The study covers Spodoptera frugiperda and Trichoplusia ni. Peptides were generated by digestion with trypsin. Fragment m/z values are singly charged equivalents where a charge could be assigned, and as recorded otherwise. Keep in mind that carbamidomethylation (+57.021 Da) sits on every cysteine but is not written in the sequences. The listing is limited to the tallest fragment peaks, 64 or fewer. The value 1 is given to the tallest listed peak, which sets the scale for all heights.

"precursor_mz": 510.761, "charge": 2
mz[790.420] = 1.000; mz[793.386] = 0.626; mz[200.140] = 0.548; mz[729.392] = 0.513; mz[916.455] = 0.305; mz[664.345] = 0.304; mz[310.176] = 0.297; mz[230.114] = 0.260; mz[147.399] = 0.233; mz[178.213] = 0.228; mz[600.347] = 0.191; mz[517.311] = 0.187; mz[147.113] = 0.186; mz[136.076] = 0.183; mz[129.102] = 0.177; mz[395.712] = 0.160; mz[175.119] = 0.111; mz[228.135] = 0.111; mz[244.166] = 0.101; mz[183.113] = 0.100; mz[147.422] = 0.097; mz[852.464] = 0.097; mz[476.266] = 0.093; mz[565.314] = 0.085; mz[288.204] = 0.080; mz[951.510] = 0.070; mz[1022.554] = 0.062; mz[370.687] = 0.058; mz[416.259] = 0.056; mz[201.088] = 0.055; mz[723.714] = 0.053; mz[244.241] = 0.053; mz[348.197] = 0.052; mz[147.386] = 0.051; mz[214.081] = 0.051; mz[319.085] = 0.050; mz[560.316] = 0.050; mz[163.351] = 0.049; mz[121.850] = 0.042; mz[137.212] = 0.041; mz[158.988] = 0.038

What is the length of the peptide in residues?
The peptide has 8 residues.

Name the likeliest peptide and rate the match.
NLEM[Oxidation]TQIR - 99%

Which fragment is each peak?
| m/z | ion |
|---|---|
| 175.119 | y1 |
| 200.140 | a2 |
| 228.135 | b2 |
| 288.204 | y2 |
| 416.259 | y3 |
| 517.311 | y4 |
| 600.347 | y5-64 |
| 664.345 | y5 |
| 729.392 | y6-64 |
| 793.386 | y6 |

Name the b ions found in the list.
b2.

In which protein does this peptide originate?
cGMP-dependent protein kinase (A0A097F6V5, Spodoptera frugiperda), residues 175 to 182 (not unique: other genes encoding it, 2).

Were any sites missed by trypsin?
Zero missed sites.

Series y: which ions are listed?
y1, y2, y3, y4, y5 and y6.